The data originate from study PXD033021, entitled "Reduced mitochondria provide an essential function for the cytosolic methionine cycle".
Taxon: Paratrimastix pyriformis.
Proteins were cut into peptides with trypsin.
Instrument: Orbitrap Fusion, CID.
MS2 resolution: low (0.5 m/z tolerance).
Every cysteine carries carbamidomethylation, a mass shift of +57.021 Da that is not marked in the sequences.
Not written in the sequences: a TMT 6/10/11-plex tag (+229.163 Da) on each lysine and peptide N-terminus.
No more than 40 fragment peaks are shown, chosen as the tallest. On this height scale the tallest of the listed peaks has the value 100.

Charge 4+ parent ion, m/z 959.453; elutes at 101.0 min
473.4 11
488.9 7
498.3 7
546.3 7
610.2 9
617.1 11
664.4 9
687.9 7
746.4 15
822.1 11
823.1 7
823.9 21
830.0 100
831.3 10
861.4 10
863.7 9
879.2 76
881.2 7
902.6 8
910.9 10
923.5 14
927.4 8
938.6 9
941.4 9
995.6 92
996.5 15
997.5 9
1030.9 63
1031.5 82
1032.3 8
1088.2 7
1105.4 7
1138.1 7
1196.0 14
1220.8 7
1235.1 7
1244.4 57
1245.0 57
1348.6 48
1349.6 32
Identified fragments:
- b8^2, 488.9
- b4, 546.3
- b5, 617.1
- y16^3, 664.4
- y17^3, 687.9
- b6, 746.4
- y21-18^3, 823.9
- y21^3, 830.0
- b14^2, 831.3
- b7, 861.4
- y23^3, 910.9
- b16^2, 923.5
- y16^2, 995.6
- y17^2, 1030.9
- b9, 1105.4
- y19^2, 1138.1
- y20^2, 1196.0
- y21-18^2, 1235.1
- y21^2, 1244.4
- b11, 1348.6
- b11+i, 1349.6
Candidates:
1. TGSAAEDDEDQPDTIAPMQTEAALDAEDKEGR (highly likely)
PTMs: only the fixed ones | From protein: U3 small nucleolar RNA-associated protein 7 (PAPYR_2319, A0ABQ8USG7) | Residues: 496-527 | Taxon: Paratrimastix pyriformis | Measured neutral mass: 3833.783 Da | Residues whose order the peaks leave open: T1-A4, D10-Q11, P17-R32